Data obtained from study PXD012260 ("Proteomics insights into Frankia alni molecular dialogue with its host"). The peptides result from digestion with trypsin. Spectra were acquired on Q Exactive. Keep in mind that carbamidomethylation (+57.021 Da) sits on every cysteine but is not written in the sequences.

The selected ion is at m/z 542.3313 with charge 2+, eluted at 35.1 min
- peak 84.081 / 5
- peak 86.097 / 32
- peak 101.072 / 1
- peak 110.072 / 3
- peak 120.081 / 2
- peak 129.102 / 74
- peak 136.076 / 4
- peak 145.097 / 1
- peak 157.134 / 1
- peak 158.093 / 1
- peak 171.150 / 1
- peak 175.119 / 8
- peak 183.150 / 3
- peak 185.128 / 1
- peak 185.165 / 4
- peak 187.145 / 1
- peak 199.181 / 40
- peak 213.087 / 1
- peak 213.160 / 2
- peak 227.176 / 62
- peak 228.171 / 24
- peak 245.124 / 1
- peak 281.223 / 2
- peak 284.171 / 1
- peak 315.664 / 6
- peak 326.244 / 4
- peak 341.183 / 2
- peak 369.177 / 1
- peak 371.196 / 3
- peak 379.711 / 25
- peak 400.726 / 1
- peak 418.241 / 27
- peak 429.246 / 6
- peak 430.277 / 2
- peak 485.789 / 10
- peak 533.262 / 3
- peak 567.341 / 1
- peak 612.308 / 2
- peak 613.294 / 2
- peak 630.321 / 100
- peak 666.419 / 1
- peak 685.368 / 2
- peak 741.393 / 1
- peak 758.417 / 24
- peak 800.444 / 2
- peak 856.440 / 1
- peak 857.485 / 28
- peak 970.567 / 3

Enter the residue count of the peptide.
It has 10 residues.

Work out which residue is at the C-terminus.
That is arginine (R).

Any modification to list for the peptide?
No, none to report.

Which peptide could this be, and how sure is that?
  ILVKPDGVSR (very strong, 99%)

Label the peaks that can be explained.
84.081 (Imm-K-NH3), 86.097 (Imm-L/I), 158.093 (y1-NH3), 175.119 (y1), 185.165 (internal-LV-CO), 199.181 (a2), 213.087 (internal-PD), 213.160 (internal-LV), 227.176 (b2), 228.171 (internal-VK), 245.124 (y2-NH3), 315.664 (y6²⁺), 326.244 (b3), 341.183 (internal-KPD), 369.177 (internal-PDGV), 371.196 (y7-NH3²⁺), 379.711 (y7²⁺), 418.241 (y4), 429.246 (y8²⁺), 485.789 (y9²⁺), 612.308 (y6-H2O), 613.294 (y6-NH3), 630.321 (y6), 666.419 (b6), 741.393 (y7-NH3), 758.417 (y7), 857.485 (y8), 970.567 (y9)

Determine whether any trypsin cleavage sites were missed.
There are none.

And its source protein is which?
Nucleoside diphosphate kinase (ndk, Q0RPG8), residues 8 to 17.

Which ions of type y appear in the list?
y1, y4, y6, y7, y8 and y9.

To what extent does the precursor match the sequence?
Compared with the calculated m/z (542.3297), the error amounts to +3.0 ppm.